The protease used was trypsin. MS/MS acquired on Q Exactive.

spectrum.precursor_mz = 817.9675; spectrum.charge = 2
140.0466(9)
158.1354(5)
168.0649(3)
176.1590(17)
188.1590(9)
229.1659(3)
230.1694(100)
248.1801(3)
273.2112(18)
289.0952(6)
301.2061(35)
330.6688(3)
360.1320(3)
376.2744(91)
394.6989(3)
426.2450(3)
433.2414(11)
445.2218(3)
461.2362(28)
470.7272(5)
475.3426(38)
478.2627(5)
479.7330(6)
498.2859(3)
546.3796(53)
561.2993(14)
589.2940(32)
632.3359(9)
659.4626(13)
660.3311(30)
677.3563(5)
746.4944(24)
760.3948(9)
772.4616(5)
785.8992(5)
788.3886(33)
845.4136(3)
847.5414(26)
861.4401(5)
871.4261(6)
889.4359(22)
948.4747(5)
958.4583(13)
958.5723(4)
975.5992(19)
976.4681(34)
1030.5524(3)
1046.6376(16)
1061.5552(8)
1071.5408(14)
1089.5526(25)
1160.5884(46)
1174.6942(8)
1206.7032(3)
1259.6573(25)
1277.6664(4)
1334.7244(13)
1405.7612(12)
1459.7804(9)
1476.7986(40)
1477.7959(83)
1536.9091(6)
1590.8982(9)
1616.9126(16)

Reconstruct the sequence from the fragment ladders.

For the precursor at m/z 817.9675 in charge state 2+, the neutral mass is 1633.920 Da.

y series | from C-terminus | start H2O + H+ (19.018):
y1 376.2744: +357.2566 = K(+229.16)
y2 475.3426: +99.0682 = V
y3 546.3796: +71.0370 = A
y4 659.4626: +113.0830 = L/I
y5 746.4944: +87.0318 = S
y6 847.5414: +101.0470 = T
y7 975.5992: +128.0578 = Q
y8 1046.6376: +71.0384 = A
y9 1174.6942: +128.0566 = Q
y10 1334.7244: +160.0302 = C(+57.02)
Remainder from the last y ion to MH+: 300.20 = A with the terminal +229.16

The b series goes from the N-terminus, and its starting value is a proton (1.007):
b1 301.2061: +300.1988 = A with the terminal +229.16
b2 461.2362: +160.0301 = C(+57.02)
b3 589.2940: +128.0578 = Q
b4 660.3311: +71.0371 = A
b5 788.3886: +128.0575 = Q
b6 889.4359: +101.0473 = T
b7 976.4681: +87.0322 = S
b8 1089.5526: +113.0845 = L/I
b9 1160.5884: +71.0358 = A
b10 1259.6573: +99.0689 = V
Gap between the last b ion and the whole peptide (MH+, less water): 357.26 = K(+229.16)

Sequence matched: (+229.16)-AC(+57.02)QAQTSIAVK(+229.16) (theoretical mass 1633.923 Da). Caveat: nothing in these steps tells L from I.

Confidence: secure
Annotation: 376.2744 -> y1, 475.3426 -> y2, 546.3796 -> y3, 659.4626 -> y4, 746.4944 -> y5, 847.5414 -> y6, 975.5992 -> y7, 1046.6376 -> y8, 1174.6942 -> y9, 1334.7244 -> y10, 301.2061 -> b1, 461.2362 -> b2, 589.2940 -> b3, 660.3311 -> b4, 788.3886 -> b5, 889.4359 -> b6, 976.4681 -> b7, 1089.5526 -> b8, 1160.5884 -> b9, 1259.6573 -> b10, 958.5723 -> y7-NH3, 871.4261 -> b6-H2O, 958.4583 -> b7-H2O, 1071.5408 -> b8-H2O, 273.2112 -> a1, 433.2414 -> a2, 561.2993 -> a3, 632.3359 -> a4, 760.3948 -> a5, 861.4401 -> a6, 948.4747 -> a7, 1061.5552 -> a8, 289.0952 -> internal C(+57.02)Q, 360.1320 -> internal C(+57.02)QA, 230.1694 -> whole tag